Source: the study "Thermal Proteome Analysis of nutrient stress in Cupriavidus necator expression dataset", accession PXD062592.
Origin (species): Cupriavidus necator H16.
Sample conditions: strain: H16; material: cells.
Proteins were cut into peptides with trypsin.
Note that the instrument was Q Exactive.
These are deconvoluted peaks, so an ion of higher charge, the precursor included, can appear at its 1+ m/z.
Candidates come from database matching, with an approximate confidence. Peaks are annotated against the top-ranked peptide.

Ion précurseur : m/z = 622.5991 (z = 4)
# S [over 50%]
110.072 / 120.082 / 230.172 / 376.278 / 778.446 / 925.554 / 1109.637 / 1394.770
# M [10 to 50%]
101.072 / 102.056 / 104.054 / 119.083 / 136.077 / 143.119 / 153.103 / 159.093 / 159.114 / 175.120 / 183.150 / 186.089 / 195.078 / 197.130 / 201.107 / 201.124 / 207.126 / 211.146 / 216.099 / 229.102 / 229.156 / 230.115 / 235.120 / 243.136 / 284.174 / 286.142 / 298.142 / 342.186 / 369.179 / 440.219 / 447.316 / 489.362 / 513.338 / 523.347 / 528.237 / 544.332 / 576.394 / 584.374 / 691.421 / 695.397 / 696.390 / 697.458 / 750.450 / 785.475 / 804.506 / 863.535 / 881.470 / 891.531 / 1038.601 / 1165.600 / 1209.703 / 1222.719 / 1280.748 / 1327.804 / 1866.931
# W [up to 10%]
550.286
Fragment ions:
101.072 imm Q
104.054 imm M
110.072 imm H
120.082 imm F
216.099 b2+
230.172 intact tag
284.174 y3-NH3++
286.142 int(IGD)
298.142 b3-NH3+
342.186 int(PML)
376.278 y1+
513.338 y2+
550.286 int(PMLAH)
584.374 y3+
697.458 y4+
925.554 y6+
1038.601 y17++
1165.600 b11+
1209.703 y9+
Putative peptide: TNVPHIFAIGDIVGQPMLAHK(tmt), probability 90%
Chemical formula: C111[13C]4H184N29[15N]O29S; Cleavages seen: 9 of 20; Protein's organism: Cupriavidus necator; Neutral mass: 2486.367 Da